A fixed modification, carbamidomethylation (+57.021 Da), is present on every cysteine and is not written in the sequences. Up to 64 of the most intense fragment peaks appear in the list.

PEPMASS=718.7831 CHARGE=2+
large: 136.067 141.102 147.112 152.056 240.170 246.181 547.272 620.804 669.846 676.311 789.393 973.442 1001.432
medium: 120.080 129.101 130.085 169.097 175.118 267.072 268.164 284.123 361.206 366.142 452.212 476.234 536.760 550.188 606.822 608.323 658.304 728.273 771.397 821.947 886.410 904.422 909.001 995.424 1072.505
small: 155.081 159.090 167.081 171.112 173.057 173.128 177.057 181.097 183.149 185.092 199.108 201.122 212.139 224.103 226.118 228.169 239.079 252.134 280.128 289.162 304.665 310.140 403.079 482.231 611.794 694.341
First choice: S(+79.97)VVS(+79.97)DLEADDVK (99%)
Molecular formula: C53H91N13O29P2
Calculated mass: 1435.5521 Da
Backbone bonds with an ion: 10 of 11
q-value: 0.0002
Species: Homo sapiens
Observed mass: 1435.552 Da
Stretches of unproven order: S1-V2
Fragment assignments: 129.101: y1-H2O; 130.085: y1-NH3; 147.112: y1; 169.097: b2-H3PO4; 228.169: y2-H2O; 239.079: a2; 246.181: y2; 267.072: b2; 268.164: b3-H3PO4; 361.206: y3; 366.142: b3; 476.234: y4; 536.760: y10-H3PO4 2+; 547.272: y5; 550.188: b5-H3PO4; 658.304: y6-H2O; 676.311: y6; 789.393: y7; 886.410: y8-H2O; 904.422: y8; 973.442: y9-H3PO4; 1072.505: y10-H3PO4

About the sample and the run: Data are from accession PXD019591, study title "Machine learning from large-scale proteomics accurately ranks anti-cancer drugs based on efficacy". The sample analysed here came from Homo sapiens. Protein digestion was performed with trypsin. Data acquired on Q Exactive Plus.